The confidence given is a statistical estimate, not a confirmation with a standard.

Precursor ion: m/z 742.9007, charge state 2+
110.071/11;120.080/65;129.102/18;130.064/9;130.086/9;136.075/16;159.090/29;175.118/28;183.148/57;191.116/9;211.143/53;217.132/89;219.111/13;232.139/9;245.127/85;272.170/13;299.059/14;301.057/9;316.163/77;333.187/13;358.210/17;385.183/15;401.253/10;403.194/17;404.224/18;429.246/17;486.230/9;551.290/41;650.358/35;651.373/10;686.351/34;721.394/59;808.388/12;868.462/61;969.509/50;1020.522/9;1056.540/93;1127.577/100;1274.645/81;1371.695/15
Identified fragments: 175.118 y1 +R | 232.139 y2 +G | 333.187 y3 +T | 404.224 y4 +A | 551.290 y5 +F | 650.358 y6 +V | 721.394 y7 +A | 868.462 y8 +F | 969.509 y9 +T | 1056.540 y10 +S | 1127.577 y11 +A | 1274.645 y12 +F | 1371.695 y13 +P | 686.351 y13++ | 211.143 b2 +IP | 358.210 b3 +F | 429.246 b4 +A | 316.163 y3-NH3 | 183.148 a2 | 401.253 a4 | 191.116 internal FA-CO | 217.132 internal PF-CO | 219.111 internal FA | 245.127 internal PF | 403.194 internal PFAS | 120.080 imm F
Peptide: IPFASTFAVFATGR
Est. probability: 0.99
Also possible: none in contention
Mods: none; Precursor mass error: +3.0 ppm; Share of listed intensity explained: 86%; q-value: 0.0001; Precursor neutral mass: 1483.787 Da; Order not fixed by the main ion series: none

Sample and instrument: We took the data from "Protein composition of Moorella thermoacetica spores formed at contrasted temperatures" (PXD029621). In terms of species, the sample is from Moorella thermoacetica ATCC 39073. Conditions of this sample: strain: ATCC 39073; material: spores; treatment: sporulation at 55 °C; medium: meat liver agar; extract: total spore protein extract. The peptides result from digestion with trypsin. Spectra from Exactive Plus, fragmentation method HCD.